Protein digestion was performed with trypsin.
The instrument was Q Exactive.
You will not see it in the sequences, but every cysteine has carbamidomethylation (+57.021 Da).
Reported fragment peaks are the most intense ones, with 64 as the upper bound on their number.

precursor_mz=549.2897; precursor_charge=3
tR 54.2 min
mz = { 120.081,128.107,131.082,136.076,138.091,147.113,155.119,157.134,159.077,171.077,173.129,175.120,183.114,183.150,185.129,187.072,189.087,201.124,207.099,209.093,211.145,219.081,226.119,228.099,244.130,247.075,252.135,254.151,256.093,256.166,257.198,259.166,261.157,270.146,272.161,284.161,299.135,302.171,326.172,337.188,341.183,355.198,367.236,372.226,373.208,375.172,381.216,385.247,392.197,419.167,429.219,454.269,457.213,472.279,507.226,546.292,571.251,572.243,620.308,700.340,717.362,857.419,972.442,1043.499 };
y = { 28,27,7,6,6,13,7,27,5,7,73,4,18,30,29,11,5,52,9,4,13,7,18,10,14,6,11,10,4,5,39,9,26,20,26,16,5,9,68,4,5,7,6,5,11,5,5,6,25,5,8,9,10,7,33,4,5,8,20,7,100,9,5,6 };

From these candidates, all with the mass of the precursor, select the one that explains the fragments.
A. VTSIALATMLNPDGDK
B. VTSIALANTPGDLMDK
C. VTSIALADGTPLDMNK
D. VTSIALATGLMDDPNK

C
Ion types: b and y; matched: 3 for A, 3 for B, 9 for C and 5 for D.

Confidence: 99%
Explained peaks:
131.082 → y2 2+
147.113 → y1
157.134 → internal-IA-CO
159.077 → internal-GT
171.077 → internal-TS-H2O
173.129 → a2
183.114 → b2-H2O
183.150 → internal-PL-CO
185.129 → internal-IA
187.072 → internal-AD
189.087 → internal-TS
201.124 → b2
211.145 → internal-PL
219.081 → internal-DM-CO
244.130 → y2-NH3
247.075 → internal-DM
254.151 → internal-SIA-H2O
256.166 → internal-ALA
261.157 → y2
270.146 → b3-H2O
272.161 → internal-SIA
284.161 → internal-TSI-H2O
302.171 → internal-TSI
326.172 → internal-PLD
373.208 → internal-TSIA
375.172 → y3-NH3
385.247 → internal-SIAL
392.197 → y3
454.269 → b5-H2O
457.213 → internal-PLDM
472.279 → b5
507.226 → y4
620.308 → y5
700.340 → y6-NH3
717.362 → y6
857.419 → y8-H2O
972.442 → y9-H2O